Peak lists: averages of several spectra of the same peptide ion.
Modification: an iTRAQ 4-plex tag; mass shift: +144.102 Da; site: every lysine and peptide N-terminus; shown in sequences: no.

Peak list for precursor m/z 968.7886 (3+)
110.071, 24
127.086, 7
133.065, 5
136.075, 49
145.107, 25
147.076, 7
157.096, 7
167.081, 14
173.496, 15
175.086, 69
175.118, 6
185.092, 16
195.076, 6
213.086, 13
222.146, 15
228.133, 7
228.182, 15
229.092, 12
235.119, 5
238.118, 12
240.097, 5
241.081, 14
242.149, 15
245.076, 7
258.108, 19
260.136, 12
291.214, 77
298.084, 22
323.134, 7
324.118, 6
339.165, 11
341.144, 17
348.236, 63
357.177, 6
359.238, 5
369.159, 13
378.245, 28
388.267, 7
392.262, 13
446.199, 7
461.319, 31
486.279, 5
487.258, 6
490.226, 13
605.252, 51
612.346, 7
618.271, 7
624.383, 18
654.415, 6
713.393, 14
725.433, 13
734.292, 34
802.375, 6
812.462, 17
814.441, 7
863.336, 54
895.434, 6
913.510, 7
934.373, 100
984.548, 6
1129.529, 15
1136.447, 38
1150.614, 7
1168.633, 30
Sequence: DTEDEEAW[+15.9949]IQETEPSATSTYLGK (prob. 0.99)
PTMs: oxidation on W8; Chemical formula: C119[13C]6H190N28[15N]2O49; Theoretical neutral mass: 2903.3440 Da; Share of listed intensity explained: 62%; Bond coverage: 16 of 22
Assignments: 136.075 = immonium Y | 145.107 = whole tag | 157.096 = internal PS-CO | 167.081 = internal PS-H2O | 185.092 = internal PS | 240.097 = internal QE-H2O | 242.149 = internal IQ | 245.076 = internal ED | 258.108 = internal QE | 260.136 = b1 | 291.214 = y1 | 348.236 = y2 | 357.177 = internal PSAT | 461.319 = y3 | 490.226 = b3 | 605.252 = b4 | 624.383 = y4 | 725.433 = y5 | 734.292 = b5 | 812.462 = y6 | 863.336 = b6 | 913.510 = y7 | 934.373 = b7 | 984.548 = y8 | 1136.447 = b8 | 1150.614 = y10-H2O | 1168.633 = y10

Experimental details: In terms of species, the sample is from Plasmodium falciparum. Acquired with HCD fragmentation.